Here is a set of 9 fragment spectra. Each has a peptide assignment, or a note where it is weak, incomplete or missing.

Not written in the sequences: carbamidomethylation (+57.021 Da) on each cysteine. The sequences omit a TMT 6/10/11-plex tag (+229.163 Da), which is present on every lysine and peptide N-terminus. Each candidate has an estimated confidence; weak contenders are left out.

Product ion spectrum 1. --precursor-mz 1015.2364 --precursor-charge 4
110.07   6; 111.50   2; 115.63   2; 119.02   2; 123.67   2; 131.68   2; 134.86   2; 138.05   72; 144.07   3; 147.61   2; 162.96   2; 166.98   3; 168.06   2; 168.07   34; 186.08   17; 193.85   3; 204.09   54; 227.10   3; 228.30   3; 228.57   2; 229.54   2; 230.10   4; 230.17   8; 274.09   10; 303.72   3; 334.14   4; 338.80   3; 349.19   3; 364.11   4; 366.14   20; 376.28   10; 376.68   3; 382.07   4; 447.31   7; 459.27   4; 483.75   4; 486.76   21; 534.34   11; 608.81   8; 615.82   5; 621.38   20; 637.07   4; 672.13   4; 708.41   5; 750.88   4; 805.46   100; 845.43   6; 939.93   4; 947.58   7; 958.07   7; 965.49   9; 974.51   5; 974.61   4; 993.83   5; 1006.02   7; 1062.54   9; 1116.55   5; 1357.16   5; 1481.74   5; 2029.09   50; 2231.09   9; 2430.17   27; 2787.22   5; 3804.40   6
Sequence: YRPENTPEPVSTSVSHYGAEPTTVS[+79.9663]PCPSSSAK
Confidence: 0.80
Could also be: YRPENTPEPVSTSVSHYGAEPTT[+79.9663]VSPCPSSSAK (prob. 0.05)
The site of the modification is ambiguous.
Peak assignments (first sequence): {"y1": 376.28, "y2": 447.31, "y3": 534.34, "y4": 621.38, "y5": 708.41, "y6": 805.46, "y7": 965.49, "y8": 1062.54, "b8^2": 608.81, "b18": 2231.09, "y10-H3PO4^2": 615.82, "b6-H2O^2": 486.76, "b23-NH3^2": 1357.16, "imm(H)": 110.07, "intact tag": 230.17}

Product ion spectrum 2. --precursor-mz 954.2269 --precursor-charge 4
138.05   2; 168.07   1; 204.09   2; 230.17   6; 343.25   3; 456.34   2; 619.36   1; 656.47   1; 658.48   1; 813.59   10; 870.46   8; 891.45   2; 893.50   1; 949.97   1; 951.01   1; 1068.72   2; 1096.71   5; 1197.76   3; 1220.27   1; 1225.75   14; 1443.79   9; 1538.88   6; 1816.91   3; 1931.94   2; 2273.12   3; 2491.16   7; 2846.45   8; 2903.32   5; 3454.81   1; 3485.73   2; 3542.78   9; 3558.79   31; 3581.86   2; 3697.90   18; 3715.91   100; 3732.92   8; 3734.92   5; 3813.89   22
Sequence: LLKPGEEPSEYT[+79.9663]DEEDTKDHNKQD
Confidence: 0.70
Could also be: LLKPGEEPS[+79.9663]EYTDEEDTKDHNKQD (prob. 0.30)
The site of the modification is ambiguous.
Peak assignments (first sequence): {"y3": 619.36, "y5": 870.46, "y8": 1443.79, "y11": 1816.91, "y12": 1931.94, "b1": 343.25, "b2": 456.34, "b3": 813.59, "b6": 1096.71, "b7": 1225.75, "b10": 1538.88, "y17-H3PO4": 2491.16, "y21-H3PO4": 2903.32, "b16-H3PO4": 2273.12, "b19-H3PO4": 2846.45, "b22-H3PO4": 3454.81, "a6": 1068.72, "a7": 1197.76, "prec-NH3^4": 949.97, "prec": 3813.89, "intact tag": 230.17}

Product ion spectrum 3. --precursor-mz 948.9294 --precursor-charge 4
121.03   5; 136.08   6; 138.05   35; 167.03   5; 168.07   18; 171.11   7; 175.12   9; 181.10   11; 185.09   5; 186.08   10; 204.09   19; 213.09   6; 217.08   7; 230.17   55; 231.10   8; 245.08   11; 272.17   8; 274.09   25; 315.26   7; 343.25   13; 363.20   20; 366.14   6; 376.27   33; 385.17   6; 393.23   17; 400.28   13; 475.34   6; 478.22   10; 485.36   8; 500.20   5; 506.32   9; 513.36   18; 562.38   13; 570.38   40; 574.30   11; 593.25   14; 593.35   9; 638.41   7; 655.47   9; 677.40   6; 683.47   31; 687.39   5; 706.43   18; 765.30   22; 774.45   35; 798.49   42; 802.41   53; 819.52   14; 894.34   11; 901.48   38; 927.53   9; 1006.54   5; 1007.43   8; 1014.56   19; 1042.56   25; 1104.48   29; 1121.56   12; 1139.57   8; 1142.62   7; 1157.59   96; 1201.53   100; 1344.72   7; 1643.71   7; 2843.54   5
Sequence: LGLGIDEDDPTADDTSAAVTEEM[+15.9949]PPLEGDDDTSR
Confidence: 0.99
Elemental formula: C152[13C]4H247N38[15N]O68S; Mass error: -0.2 ppm
Peak assignments: {"y1": 175.12, "y3": 363.20, "y4": 478.22, "y5": 593.25, "y7": 765.30, "y8": 894.34, "y9": 1007.43, "y10": 1104.48, "y11": 1201.53, "b1": 343.25, "b2": 400.28, "b3": 513.36, "b4": 570.38, "b5": 683.47, "b6": 798.49, "b7": 927.53, "b8": 1042.56, "b9": 1157.59, "b9-H2O": 1139.57, "a1": 315.26, "a3": 485.36, "a5": 655.47, "a8": 1014.56, "int GL": 171.11, "int DP-CO": 185.09, "int DP": 213.09, "int DT": 217.08, "int TE": 231.10, "int DE": 245.08, "int DPTA": 385.17, "int PTADD": 500.20, "intact tag": 230.17}

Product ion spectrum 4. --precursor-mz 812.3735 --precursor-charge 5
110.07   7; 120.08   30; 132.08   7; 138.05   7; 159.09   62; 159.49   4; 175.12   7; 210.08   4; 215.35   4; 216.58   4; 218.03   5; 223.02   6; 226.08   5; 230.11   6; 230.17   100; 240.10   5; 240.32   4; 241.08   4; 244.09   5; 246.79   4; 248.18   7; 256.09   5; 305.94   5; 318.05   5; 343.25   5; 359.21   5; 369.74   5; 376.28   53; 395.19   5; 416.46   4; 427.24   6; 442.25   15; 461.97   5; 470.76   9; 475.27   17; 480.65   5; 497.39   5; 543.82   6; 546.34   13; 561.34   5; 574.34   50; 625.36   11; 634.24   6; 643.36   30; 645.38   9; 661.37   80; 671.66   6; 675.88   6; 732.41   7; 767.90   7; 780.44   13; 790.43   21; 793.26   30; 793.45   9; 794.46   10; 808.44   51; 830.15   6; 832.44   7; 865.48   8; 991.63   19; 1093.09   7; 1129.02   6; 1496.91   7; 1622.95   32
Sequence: STGVSFWTQDSDENEQEQQS[+79.9663]DTEEGSNKK
Confidence: 0.55
Could also be: STGVSFWT[+79.9663]QDSDENEQEQQSDTEEGSNKK (prob. 0.20); STGVSFWTQDS[+79.9663]DENEQEQQSDTEEGSNKK (prob. 0.10)
The site of the modification is ambiguous.
Peak assignments (first sequence): {"y1": 376.28, "y5": 991.63, "y7^2": 625.36, "y8^2": 675.88, "b3": 475.27, "b4": 574.34, "b5": 661.37, "b6": 808.44, "y10-H3PO4^2": 767.90, "y15-H2O^2": 1129.02, "b5-H2O": 643.36, "b6-H2O": 790.43, "a4": 546.34, "a6": 780.44, "int TQ": 230.11, "int QD": 244.09, "imm(F)": 120.08, "imm(W)": 159.09, "intact tag": 230.17}

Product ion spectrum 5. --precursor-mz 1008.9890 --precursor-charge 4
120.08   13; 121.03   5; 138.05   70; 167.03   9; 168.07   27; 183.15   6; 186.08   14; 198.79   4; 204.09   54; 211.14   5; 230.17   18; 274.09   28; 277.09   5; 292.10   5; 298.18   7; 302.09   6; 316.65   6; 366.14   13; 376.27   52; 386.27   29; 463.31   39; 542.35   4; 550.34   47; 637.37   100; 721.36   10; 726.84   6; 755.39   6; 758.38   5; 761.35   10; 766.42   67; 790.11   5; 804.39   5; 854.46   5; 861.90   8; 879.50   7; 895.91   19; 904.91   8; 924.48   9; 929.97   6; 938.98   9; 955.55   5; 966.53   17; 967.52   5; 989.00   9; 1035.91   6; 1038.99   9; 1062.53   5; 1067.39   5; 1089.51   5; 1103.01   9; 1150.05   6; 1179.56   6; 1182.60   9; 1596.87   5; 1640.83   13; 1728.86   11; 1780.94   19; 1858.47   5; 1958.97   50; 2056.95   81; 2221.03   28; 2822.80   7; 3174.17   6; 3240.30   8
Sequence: RPSQSS[+79.9663]QVSEGSLSSFTFPLSGSSTSESLESSSK
Confidence: 0.30
Could also be: RPSQS[+79.9663]SQVSEGSLSSFTFPLSGSSTSESLESSSK (prob. 0.20); RPSQSSQVS[+79.9663]EGSLSSFTFPLSGSSTSESLESSSK (prob. 0.15); RPS[+79.9663]QSSQVSEGSLSSFTFPLSGSSTSESLESSSK (prob. 0.15)
The site of the modification is ambiguous.
Peak assignments (first sequence): {"y1": 376.27, "y2": 463.31, "y3": 550.34, "y4": 637.37, "y5": 766.42, "y6": 879.50, "y7": 966.53, "y9": 1182.60, "y17": 1958.97, "b1": 386.27, "b8": 1179.56, "b11^2": 726.84, "b12-H3PO4^2": 721.36, "b12-H2O^2": 761.35, "b14-NH3^2": 861.90, "b15-H3PO4": 1728.86, "b15-H2O^2": 904.91, "b17-H2O": 2056.95, "b17-H3PO4^2": 989.00, "b18-H3PO4^2": 1062.53, "b18-NH3^2": 1103.01, "int PL-CO": 183.15, "int PL": 211.14, "int PLS": 298.18, "imm(F)": 120.08, "intact tag": 230.17}

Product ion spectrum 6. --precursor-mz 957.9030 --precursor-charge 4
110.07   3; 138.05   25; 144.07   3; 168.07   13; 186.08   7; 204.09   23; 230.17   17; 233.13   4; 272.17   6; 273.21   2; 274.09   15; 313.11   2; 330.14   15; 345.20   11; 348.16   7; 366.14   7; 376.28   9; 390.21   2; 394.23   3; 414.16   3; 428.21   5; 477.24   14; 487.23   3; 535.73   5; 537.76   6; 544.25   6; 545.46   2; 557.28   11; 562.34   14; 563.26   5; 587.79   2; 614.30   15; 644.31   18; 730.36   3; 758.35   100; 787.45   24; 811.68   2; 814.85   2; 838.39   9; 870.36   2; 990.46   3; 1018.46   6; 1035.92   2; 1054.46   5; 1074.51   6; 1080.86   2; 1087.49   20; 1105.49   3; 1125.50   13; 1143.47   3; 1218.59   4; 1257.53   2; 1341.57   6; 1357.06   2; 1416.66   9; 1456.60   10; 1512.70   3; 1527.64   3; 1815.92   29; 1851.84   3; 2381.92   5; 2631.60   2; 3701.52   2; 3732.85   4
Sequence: DPDSNPYSLLDNTES[+79.9663]DQTADTDASESHHSTNR
Confidence: 0.55
Could also be: DPDSNPYSLLDNT[+79.9663]ESDQTADTDASESHHSTNR (prob. 0.35)
The site of the modification is ambiguous.
Peak assignments (first sequence): {"y3": 390.21, "y4": 477.24, "y5": 614.30, "y7": 838.39, "y9": 1054.46, "y10": 1125.50, "y10^2": 563.26, "y12": 1341.57, "y13": 1456.60, "y14": 1527.64, "y15^2": 814.85, "b1": 345.20, "b3": 557.28, "b4": 644.31, "b5": 758.35, "b7": 1018.46, "b8": 1105.49, "b9": 1218.59, "y16-NH3^2": 870.36, "b8-H2O": 1087.49, "a5": 730.36, "int PYS-H2O": 330.14, "int PYS": 348.16, "int PDSN": 414.16, "imm(H)": 110.07, "intact tag": 230.17}

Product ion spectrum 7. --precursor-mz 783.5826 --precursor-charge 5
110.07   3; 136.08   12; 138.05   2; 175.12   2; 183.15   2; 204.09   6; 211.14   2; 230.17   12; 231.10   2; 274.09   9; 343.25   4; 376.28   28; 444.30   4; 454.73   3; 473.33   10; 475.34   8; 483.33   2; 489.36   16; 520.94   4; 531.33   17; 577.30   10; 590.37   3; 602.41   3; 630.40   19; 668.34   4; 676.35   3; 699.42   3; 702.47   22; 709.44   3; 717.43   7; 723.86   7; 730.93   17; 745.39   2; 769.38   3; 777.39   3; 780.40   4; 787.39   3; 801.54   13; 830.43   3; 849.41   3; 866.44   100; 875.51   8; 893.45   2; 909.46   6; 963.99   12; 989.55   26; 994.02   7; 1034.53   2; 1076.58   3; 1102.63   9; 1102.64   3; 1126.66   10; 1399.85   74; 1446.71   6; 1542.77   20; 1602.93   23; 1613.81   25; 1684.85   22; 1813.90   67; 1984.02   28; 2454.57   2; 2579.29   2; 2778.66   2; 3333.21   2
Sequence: ITSVSTGNLCTEEQT[+79.9663]PPPRPEAYPIPTQTYTR
Confidence: 0.65
Could also be: ITSVSTGNLCT[+79.9663]EEQTPPPRPEAYPIPTQTYTR (prob. 0.15); ITSVSTGNLCTEEQTPPPRPEAY[+79.9663]PIPTQTYTR (prob. 0.10)
The site of the modification is ambiguous.
Peak assignments (first sequence): {"y1": 175.12, "y5": 668.34, "y6": 769.38, "y7": 866.44, "y9": 1076.58, "y17": 1984.02, "b1": 343.25, "b2": 444.30, "b3": 531.33, "b4": 630.40, "b5": 717.43, "b7": 875.51, "b8": 989.55, "b9": 1102.63, "y7-NH3": 849.41, "b5-H2O": 699.42, "a4": 602.41, "imm(Y)": 136.08, "intact tag": 230.17}

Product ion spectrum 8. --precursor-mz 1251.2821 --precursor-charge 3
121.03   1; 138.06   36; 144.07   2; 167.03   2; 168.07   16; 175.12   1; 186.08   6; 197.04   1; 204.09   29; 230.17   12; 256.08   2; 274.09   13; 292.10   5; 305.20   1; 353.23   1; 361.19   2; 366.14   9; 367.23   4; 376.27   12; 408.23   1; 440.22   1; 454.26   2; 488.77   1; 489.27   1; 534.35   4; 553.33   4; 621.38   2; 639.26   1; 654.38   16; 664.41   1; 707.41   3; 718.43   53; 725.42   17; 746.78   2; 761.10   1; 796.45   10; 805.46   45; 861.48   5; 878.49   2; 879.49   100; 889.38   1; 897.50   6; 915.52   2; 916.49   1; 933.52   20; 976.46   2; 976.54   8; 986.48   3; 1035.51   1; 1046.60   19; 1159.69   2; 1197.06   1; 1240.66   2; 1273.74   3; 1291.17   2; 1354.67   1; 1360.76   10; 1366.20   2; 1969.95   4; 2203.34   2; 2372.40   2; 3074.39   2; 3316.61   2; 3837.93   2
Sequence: HSVTAATPPPS[+79.9663]PTS[+79.9663]GESGDLLSNLLQSPSSAK
Confidence: 0.25
Could also be: HSVTAAT[+79.9663]PPPS[+79.9663]PTSGESGDLLSNLLQSPSSAK (prob. 0.20); HSVTAATPPPS[+79.9663]PT[+79.9663]SGESGDLLSNLLQSPSSAK (prob. 0.20); HSVTAATPPPS[+79.9663]PTSGES[+79.9663]GDLLSNLLQSPSSAK (prob. 0.10)
The site of the modification is ambiguous.
Peak assignments (first sequence): {"y1": 376.27, "y3": 534.35, "y4": 621.38, "y5": 718.43, "y6": 805.46, "y7": 933.52, "y8": 1046.60, "y9": 1159.69, "y10": 1273.74, "y11": 1360.76, "b1": 367.23, "b2": 454.26, "b3": 553.33, "b4": 654.38, "b5": 725.42, "b6": 796.45, "b7": 897.50, "y7-H2O": 915.52, "y7-NH3": 916.49, "b5-H2O": 707.41, "b7-H2O": 879.49, "b8-H2O": 976.54, "b8-H2O^2": 488.77, "intact tag": 230.17, "b8-H2O^2+i": 489.27}

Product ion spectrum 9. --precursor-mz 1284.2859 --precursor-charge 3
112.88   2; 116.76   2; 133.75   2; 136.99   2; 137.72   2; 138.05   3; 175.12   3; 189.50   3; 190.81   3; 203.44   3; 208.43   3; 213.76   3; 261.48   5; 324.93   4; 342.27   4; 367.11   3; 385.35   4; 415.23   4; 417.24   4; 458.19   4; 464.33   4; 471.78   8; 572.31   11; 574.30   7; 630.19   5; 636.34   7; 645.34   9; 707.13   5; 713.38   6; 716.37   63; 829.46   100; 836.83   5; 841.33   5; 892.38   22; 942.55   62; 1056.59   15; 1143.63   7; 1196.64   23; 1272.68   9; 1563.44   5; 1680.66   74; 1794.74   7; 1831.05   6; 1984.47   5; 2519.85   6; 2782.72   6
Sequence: DQTAALLNSAGLGAADLFVLPANCGSSDGCEELER
Confidence: 0.90
Elemental formula: C158[13C]4H261N44[15N]O59S2; Mass error: +0.2 ppm
Peak assignments: {"y1": 175.12, "y3": 417.24, "y7": 892.38, "y15": 1680.66, "b3": 574.30, "b4": 645.34, "b5": 716.37, "b6": 829.46, "b7": 942.55, "b8": 1056.59, "b10-H2O": 1196.64}

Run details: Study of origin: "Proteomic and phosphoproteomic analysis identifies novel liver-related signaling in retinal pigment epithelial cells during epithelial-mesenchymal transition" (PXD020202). Sample: Homo sapiens. Urea lysis, reduction/alkylation, trypsin digestion, TMT 10-plex labelling, high-pH reversed-phase fractionation (24 global, 12 Fe3+-IMAC phospho fractions), nano C18 LC on Q Exactive, data-dependent HCD top 12. The proteins underwent trypsin digestion. The mass spectrometer was Q Exactive. Fragment peaks have been charge-reduced to 1+ wherever their charge could be determined.